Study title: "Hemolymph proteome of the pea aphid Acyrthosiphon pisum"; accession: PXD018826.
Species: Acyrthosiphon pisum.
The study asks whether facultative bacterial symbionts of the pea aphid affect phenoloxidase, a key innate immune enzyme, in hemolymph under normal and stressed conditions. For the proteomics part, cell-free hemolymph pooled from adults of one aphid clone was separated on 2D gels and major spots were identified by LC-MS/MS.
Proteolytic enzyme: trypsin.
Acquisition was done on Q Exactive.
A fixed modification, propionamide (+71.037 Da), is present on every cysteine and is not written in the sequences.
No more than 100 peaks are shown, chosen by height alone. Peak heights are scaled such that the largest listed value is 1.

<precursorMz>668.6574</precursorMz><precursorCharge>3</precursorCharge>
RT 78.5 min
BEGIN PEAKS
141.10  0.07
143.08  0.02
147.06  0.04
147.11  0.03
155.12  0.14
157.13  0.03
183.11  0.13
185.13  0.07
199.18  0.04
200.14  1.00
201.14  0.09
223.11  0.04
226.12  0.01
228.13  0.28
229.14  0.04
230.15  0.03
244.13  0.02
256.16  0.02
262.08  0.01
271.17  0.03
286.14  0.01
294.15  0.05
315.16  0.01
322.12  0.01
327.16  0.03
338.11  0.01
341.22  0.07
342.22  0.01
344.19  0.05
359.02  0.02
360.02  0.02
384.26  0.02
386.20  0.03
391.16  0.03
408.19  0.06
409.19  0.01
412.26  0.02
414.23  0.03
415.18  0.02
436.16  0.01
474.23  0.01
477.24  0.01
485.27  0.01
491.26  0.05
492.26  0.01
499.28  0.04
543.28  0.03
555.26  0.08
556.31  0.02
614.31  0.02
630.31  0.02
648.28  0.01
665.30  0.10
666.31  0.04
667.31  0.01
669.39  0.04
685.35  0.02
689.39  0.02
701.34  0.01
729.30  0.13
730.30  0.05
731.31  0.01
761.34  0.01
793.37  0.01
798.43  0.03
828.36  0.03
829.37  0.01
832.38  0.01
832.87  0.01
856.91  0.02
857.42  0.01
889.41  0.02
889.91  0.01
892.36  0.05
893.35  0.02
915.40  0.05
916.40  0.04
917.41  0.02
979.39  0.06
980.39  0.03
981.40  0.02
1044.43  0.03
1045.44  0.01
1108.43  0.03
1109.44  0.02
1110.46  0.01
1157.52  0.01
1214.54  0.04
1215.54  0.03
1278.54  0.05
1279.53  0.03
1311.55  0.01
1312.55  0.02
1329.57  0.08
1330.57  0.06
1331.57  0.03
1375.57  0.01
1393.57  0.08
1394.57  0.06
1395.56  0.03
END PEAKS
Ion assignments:
  147.11 y1+
  294.15 y2+
  408.19 y3+
  555.26 y4+
  729.30 y5+
  892.36 y6+
  979.39 y7+
  1108.43 y8+
  1278.54 y10+
  1393.57 y11+
  761.34 y12++
  832.38 y14++
  228.13 b2+
  341.22 b3+
  412.26 b4+
  230.15 y2-CH4SO+
  344.19 y3-CH4SO+
  391.16 y3-NH3+
  491.26 y4-CH4SO+
  665.30 y5-CH4SO+
  828.36 y6-CH4SO+
  915.40 y7-CH4SO+
  1044.43 y8-CH4SO+
  1157.52 y9-CH4SO+
  1214.54 y10-CH4SO+
  1329.57 y11-CH4SO+
  1375.57 y11-H2O+
  200.14 a2+
  384.26 a4+
  143.08 int AA
  157.13 int IA-CO
  185.13 int IA
  244.13 int KN(deam)
  256.16 int IAA
  262.08 int NM(ox)
  271.17 int AAK
  286.14 int N(deam)GL
  315.16 int AKN(deam)
  322.12 int CF
  338.11 int YC
  386.20 int AAKN(deam)
  414.23 int KN(deam)GL
  415.18 int N(deam)GLE
  436.16 int CFN
  201.14 a2+ 13C
  229.14 b2+ 13C
  342.22 b3+ 13C
  409.19 y3+ 13C
  492.26 y4-CH4SO+ 13C
  666.31 y5-CH4SO+ 13C
  667.31 y5-CH4SO+ 13C2
  730.30 y5+ 13C
  731.31 y5+ 13C2
  829.37 y6-CH4SO+ 13C
  832.87 y14++ 13C
  916.40 y7-CH4SO+ 13C
  980.39 y7+ 13C
  981.40 y7+ 13C2
  1045.44 y8-CH4SO+ 13C
  1109.44 y8+ 13C
  1215.54 y10-CH4SO+ 13C
  1279.53 y10+ 13C
  1330.57 y11-CH4SO+ 13C
  1331.57 y11-CH4SO+ 13C2
  1394.57 y11+ 13C
Peptide matches:
1) NIIAAKN(deam)GLESYCFNM(ox)K (firm, 99%)
Modifications: deamidation on N7 and oxidation on M16; Elemental formula: C87H138N22O28S2; Matched intensity: 77%; Bond coverage: 14 of 16; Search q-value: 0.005; Measured neutral mass: 2002.950 Da; Order taken from the database: N1-I2, G8-L9